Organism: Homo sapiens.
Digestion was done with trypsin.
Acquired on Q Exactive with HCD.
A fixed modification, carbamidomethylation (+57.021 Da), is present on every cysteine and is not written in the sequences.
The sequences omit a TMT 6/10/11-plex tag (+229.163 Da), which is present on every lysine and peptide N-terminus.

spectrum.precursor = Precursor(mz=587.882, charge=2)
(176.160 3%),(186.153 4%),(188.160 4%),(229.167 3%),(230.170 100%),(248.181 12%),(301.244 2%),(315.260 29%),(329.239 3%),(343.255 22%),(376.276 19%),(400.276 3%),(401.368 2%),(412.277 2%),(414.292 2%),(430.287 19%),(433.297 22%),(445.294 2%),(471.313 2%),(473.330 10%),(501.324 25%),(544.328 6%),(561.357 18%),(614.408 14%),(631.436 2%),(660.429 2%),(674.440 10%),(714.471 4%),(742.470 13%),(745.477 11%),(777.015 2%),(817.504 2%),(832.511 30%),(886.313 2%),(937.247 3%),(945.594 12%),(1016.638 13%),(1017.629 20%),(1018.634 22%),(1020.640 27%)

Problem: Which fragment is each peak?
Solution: y1 at 376.276, y2 at 433.297, y3 at 561.357, y4 at 674.440, y5 at 745.477, y6 at 832.511, b1 at 343.255, b2 at 430.287, b3 at 501.324, b4 at 614.408, b5 at 742.470, y3-NH3 at 544.328, b2-H2O at 412.277, a1 at 315.260, a3 at 473.330, a5 at 714.471, whole tag at 230.170

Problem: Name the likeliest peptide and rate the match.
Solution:
- ISALQGK | very high